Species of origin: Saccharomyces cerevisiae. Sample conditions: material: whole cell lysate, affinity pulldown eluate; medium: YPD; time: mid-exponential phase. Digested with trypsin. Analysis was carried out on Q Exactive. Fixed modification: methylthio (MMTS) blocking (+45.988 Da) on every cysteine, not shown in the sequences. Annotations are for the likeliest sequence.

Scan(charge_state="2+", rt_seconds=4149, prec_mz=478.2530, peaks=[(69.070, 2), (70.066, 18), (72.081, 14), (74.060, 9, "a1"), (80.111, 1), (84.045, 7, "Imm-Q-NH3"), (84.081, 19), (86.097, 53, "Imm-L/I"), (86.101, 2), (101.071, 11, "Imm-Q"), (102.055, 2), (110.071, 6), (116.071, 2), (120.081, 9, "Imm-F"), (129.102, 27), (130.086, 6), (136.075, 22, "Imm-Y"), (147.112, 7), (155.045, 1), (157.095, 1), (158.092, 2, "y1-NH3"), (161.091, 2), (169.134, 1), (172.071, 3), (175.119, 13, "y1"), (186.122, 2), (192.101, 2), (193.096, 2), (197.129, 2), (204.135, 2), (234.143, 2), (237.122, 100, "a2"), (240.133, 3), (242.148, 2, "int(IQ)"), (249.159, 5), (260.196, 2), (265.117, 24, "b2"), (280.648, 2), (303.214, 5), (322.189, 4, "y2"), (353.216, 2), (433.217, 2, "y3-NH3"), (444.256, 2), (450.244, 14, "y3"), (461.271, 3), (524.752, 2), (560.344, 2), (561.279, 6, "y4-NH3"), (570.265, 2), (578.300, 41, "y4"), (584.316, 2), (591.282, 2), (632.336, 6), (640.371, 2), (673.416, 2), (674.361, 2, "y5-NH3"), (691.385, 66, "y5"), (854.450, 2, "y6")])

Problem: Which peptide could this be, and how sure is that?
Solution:
- TYIQQFR [99%]

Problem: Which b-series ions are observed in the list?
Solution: b2.